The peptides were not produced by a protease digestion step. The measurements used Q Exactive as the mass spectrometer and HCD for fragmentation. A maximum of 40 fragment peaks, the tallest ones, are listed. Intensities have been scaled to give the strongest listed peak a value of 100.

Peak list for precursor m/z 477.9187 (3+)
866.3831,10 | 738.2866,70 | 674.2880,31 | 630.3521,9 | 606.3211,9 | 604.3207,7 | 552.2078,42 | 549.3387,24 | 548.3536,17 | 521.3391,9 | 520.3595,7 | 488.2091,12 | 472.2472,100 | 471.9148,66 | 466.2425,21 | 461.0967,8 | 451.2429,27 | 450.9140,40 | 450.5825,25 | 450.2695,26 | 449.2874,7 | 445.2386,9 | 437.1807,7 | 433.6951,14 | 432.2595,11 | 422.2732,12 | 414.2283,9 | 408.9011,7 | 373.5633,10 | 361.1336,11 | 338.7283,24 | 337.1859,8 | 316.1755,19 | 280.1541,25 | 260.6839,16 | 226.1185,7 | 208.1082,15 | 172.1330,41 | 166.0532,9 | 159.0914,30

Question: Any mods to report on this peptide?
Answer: Yes, this peptide has oxidation on M11.

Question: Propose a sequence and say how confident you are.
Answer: {"QPKIVKWDRDM(+15.99)": 0.99}

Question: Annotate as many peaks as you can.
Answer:
m/z 472.2472: prec-17^3+
m/z 738.2866: y5
m/z 471.9148: prec-18^3+
m/z 552.2078: y4
m/z 674.2880: y5-64
m/z 159.0914: immonium W
m/z 450.2695: b4-17
m/z 549.3387: b5-17
m/z 338.7283: b6-18^2+
m/z 548.3536: b5-18
m/z 208.1082: b2-18
m/z 433.6951: y6^2+
m/z 488.2091: y4-64
m/z 361.1336: y5-17^2+
m/z 432.2595: b7-17^2+
m/z 866.3831: y6
m/z 166.0532: y1
m/z 337.1859: b3-17
m/z 437.1807: y3
m/z 226.1185: b2
m/z 449.2874: b4-18

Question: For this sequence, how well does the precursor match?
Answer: Expected m/z 477.9186; deviation +0.2 ppm.

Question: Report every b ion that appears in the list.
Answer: b2.

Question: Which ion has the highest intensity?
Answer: At m/z 472.2472 the ion is prec-17^3+, which denotes the whole peptide after loss of ammonia.

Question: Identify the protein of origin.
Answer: Beta-2-microglobulin (B2M, P61769), residues 109 to 119.